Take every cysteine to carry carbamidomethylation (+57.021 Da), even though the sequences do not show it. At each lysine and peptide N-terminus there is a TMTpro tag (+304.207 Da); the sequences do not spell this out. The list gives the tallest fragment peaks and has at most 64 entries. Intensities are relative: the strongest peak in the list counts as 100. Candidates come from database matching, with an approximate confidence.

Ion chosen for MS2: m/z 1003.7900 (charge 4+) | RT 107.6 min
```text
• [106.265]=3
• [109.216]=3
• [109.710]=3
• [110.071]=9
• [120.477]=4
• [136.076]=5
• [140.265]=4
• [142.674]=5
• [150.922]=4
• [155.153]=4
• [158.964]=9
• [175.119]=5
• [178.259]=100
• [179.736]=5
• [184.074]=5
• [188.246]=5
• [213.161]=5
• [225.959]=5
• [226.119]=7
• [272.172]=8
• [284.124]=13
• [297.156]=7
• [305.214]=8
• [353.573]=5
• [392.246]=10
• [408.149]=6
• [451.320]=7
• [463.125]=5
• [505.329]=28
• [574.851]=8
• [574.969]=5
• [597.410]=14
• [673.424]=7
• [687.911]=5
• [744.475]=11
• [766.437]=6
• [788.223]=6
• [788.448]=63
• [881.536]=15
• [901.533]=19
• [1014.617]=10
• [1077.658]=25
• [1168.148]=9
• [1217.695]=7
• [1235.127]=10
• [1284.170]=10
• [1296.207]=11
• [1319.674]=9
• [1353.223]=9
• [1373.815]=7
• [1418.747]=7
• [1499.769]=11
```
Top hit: SLPADILYEDQQCLVFRDVAPQ(deam)APVHFLVIPR, low; SLPADILYEDQ(deam)QCLVFRDVAPQAPVHFLVIPR, very low; SLPADILYEDQQ(deam)CLVFRDVAPQAPVHFLVIPR, very low; SLPADILYEDQQCLVFRDVAPQAPVHFLVIPR isolated at M+1, very low
Protein match: Adenosine 5'-monophosphoramidase HINT2 (Hint2, Q9D0S9)
Taxon: Mus musculus
Observed mass: 4011.131 Da
Assignments for the leading candidate: 110.071 (immonium H), 136.076 (immonium Y), 175.119 (y1), 213.161 (LV internal), 272.172 (y2), 284.124 (PAD internal), 305.214 (tag ion), 392.246 (b1), 505.329 (b2), 574.851 (y10++), 597.410 (y5), 673.424 (b4), 744.475 (y6), 788.448 (b5), 881.536 (y7), 901.533 (b6), 1014.617 (b7), 1077.658 (y9), 1168.148 (y20++), 1284.170 (b19++), 1296.207 (y22++), 1319.674 (b20++), 1499.769 (y25++)

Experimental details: The biological source of the sample is Mus musculus. Sample conditions: material: heart. The digest was prepared with trypsin. Acquired on Orbitrap Fusion Lumos with HCD.